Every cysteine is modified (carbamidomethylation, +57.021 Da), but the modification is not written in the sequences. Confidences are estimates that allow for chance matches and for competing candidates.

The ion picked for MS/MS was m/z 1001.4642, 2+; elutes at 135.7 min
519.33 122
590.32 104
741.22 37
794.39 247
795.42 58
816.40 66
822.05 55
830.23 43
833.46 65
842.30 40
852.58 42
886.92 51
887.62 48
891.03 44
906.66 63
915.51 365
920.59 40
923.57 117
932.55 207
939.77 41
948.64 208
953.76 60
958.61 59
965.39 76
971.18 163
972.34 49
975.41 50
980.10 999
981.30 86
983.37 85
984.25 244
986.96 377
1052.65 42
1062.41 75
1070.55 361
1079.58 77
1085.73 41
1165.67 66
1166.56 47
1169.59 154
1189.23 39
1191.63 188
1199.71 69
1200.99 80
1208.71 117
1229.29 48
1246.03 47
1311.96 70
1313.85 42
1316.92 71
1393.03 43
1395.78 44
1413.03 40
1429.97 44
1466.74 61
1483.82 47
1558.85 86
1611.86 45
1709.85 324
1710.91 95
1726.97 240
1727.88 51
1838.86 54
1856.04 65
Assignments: y5+ 519.33 | y6+ 590.32 | y8+ 794.39 | y9+ 923.57 | y10+ 1070.55 | y11+ 1169.59 | y14+ 1558.85 | b6+ 833.46 | b7+ 932.55 | b8+ 1079.58 | b9+ 1208.71 | b12+ 1483.82 | b14+ 1611.86 | b15+ 1726.97 | b16+ 1856.04 | y10-H2O+ 1052.65 | b6-NH3+ 816.40 | b9-NH3+ 1191.63 | b11-NH3+ 1395.78 | b12-NH3+ 1466.74 | b15-NH3+ 1709.85 | b16-NH3+ 1838.86 | b7-NH3+ or y16++ 915.51 | y8+ isotope 795.42 | b15-NH3+ isotope 1710.91 | b15+ isotope 1727.88
Interpretation: (+43.01)-ERDELFVFEGFAGADEK, 85%; or other, 15%
PTMs: carbamylation on the N-terminus
Chemical formula: C89H128N22O31
Precursor mass error: +1.1 ppm
Species: Bacillus subtilis
Observed mass: 2000.914 Da

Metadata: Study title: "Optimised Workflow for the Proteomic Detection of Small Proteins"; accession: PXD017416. Biological source: Bacillus subtilis subsp. subtilis str. 168. The sample: strain: 168 trp+; material: cells; extract: Lys-C digest; method: LTQ Orbitrap Elite, CID. Fragmentation technique: CID. Expect fragment mass errors of up to 0.5 m/z.